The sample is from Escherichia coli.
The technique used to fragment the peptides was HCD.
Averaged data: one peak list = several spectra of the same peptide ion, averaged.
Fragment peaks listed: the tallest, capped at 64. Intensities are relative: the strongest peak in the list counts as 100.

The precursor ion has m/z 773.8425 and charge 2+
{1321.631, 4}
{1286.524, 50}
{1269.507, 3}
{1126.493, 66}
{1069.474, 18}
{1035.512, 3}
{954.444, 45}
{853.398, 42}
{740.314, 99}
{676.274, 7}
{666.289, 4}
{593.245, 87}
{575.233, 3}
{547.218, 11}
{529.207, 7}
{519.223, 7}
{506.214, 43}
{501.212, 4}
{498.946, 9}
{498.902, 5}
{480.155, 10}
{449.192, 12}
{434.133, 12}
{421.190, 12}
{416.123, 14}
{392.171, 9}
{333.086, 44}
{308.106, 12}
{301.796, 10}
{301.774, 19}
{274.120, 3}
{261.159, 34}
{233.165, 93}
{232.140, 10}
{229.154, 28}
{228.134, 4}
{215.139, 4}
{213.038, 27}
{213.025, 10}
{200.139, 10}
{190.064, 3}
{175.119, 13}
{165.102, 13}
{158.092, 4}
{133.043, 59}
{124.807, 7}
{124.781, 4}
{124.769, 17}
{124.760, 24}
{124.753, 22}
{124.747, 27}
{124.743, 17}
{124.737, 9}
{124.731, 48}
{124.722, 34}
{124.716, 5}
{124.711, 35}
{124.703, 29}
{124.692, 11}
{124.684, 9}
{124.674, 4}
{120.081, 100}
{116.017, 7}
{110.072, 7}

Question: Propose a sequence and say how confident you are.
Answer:
* LFC[Carbamidomethyl]GDTLFSGGC[Carbamidomethyl]GR (99%)

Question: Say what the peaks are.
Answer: 120.08 [imm F] | 133.04 [imm C(cam)] | 158.09 [y1-NH3+] | 175.12 [y1+] | 215.14 [int TL] | 232.14 [y2+] | 233.17 [a2+] | 261.16 [b2+] | 308.11 [int FC[Carbamidomethyl]] | 333.09 [int C[Carbamidomethyl]GD] | 392.17 [y3+] | 421.19 [b3+] | 434.13 [int C[Carbamidomethyl]GDT] | 449.19 [y4+] | 480.16 [int FC[Carbamidomethyl]GD] | 506.21 [y5+] | 575.23 [b5-H2O+] | 676.27 [b6-H2O+] | 740.31 [y7+] | 853.40 [y8+] | 954.44 [b8+] | 1069.47 [y10+] | 1126.49 [y11+] | 1269.51 [y12-NH3+] | 1286.52 [y12+]

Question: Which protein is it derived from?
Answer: Hydroxyacylglutathione hydrolase GloB (gloB, P0AC84), residues 123 to 136.

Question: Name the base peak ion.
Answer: Ion imm F is the peak at m/z 120.081: the immonium ion of phenylalanine.

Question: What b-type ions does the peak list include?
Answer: b2, b3 and b8.

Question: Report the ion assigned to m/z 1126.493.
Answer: The signal at m/z 1126.493 corresponds to y11+, namely the last 11 residues (GDTLFSGGCGR), charge 1+.